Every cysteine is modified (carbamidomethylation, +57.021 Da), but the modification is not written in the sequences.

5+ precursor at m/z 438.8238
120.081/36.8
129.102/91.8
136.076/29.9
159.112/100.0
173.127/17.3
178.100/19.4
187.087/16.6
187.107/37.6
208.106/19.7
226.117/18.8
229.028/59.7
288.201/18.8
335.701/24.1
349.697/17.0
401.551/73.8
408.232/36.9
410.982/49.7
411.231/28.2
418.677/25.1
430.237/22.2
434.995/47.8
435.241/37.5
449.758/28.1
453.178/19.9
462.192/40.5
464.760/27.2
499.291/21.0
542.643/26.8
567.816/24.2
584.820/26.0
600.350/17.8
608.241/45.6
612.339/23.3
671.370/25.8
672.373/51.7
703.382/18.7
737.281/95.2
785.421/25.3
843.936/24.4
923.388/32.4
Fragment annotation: y5 (608.24), y6 +E (737.28), y7^2 +V (418.68), y8 +S (923.39), y8^2 (462.19), b6^2 (349.70), b8^2 +LS (449.76), b9^2 +V (499.29), b11^2 +NG (584.82)
Interpretation: KRGDQLLSVNGVSVEGEHHE
Assignment confidence: 0.90
Modified residues: none; Formula: C91H148N30O33; Calculated mass: 2189.0825 Da; Mass error: +0.1 ppm; Cleavages seen: 8 of 19; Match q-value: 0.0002; Order not shown by the fragments: K1-L6, L7-S8, N10-G11, G16-E20

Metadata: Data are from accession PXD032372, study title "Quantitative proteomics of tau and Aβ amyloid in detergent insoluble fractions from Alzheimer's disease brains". Sample: Homo sapiens. Sample conditions: material: frontal cortex; clinical group: Alzheimer's disease. Proteins were cut into peptides with Lys-N. Spectra were acquired by HCD fragmentation; the instrument was Orbitrap Eclipse.